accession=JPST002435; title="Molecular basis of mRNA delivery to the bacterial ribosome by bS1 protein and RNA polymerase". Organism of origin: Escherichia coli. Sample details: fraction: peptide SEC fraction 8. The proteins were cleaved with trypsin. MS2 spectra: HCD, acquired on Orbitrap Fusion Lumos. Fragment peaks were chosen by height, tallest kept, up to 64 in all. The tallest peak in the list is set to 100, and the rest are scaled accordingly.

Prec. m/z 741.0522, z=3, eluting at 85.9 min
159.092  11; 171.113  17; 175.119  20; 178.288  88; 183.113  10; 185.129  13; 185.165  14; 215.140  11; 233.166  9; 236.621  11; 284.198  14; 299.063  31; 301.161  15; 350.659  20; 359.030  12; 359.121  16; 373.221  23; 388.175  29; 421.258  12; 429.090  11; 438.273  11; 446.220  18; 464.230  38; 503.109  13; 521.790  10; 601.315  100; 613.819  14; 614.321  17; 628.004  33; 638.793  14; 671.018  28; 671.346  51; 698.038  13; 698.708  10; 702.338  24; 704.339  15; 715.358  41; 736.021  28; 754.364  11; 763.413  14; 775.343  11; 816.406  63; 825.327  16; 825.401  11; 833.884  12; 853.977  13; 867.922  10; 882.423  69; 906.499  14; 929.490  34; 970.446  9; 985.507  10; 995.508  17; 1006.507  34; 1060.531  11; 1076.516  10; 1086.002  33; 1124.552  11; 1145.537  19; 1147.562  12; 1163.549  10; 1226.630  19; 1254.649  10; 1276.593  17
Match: DNEVDKILGLEIGADDYITK - 85%
Calculated mass: 2220.1162 Da
Error: +8.4 ppm
Matched intensity: 14%
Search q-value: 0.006
Source protein: Aerobic respiration control protein ArcA (arcA, P0A9Q3)
Location: 84-103
Peak annotations: y8 at 882.423, b11 at 1226.630, b11++ isotope at 614.321, y9 at 995.508, b3 at 359.121, b11++ at 613.819, y7 at 825.401, y6 at 754.364, y10 at 1124.552